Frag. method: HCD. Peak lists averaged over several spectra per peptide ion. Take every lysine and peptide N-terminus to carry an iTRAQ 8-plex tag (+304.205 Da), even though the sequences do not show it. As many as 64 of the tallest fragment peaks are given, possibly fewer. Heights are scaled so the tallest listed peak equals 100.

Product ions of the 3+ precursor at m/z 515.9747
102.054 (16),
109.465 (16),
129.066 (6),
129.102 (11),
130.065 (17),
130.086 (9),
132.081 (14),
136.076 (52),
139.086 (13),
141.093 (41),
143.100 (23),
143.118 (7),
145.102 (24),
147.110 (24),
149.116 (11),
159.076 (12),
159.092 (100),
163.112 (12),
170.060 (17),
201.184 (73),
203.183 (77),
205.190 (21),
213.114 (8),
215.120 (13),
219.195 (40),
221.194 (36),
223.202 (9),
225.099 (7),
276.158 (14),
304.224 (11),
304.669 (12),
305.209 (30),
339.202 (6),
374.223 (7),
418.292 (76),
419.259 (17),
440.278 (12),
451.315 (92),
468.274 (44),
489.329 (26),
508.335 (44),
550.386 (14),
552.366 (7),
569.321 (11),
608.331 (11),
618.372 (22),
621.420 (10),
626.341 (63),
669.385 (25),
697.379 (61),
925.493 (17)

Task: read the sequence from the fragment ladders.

For precursor m/z 515.9747 and charge 3+: neutral mass 1544.902 Da.

y fragments, read from the C-terminus, starting with one water and one proton (19.018):
y1 451.315: +432.297 = K(+304.21)
y2 550.386: +99.071 = V
y3 621.420: +71.034 = A
Difference between MH+ and the last y ion: 924.49 = a stretch of undetermined residues

For the b series, read from the N-terminus and start from a proton (1.007):
b1 468.274: +467.267 = Y with the terminal +304.21
b2 569.321: +101.047 = T
b3 626.341: +57.020 = G
b4 697.379: +71.038 = A
b6 925.493: +228.114 = tentatively D + L/I, or E + V, order unknown
From: last b ion; to: whole peptide (MH+ - H2O); difference: 602.41 = a stretch of undetermined residues

These singly charged ions give only part of the sequence: YTGA<228.114>AVK.

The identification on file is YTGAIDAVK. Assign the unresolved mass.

228.114: ID, 228.111 by calculation
Calculated mass 1544.902 Da; observed 1544.902 Da.

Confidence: 0.99
Peaks accounted for: y1+ +K at 451.32; y2+ +V at 550.39; y3+ +A at 621.42; b1+ +Y at 468.27; b2+ +T at 569.32; b3+ +G at 626.34; b4+ +A at 697.38; b6+ +ID at 925.49; b3-H2O+ at 608.33; a1+ at 440.28; a4+ at 669.39; Y immonium at 136.08; tag ion at 305.21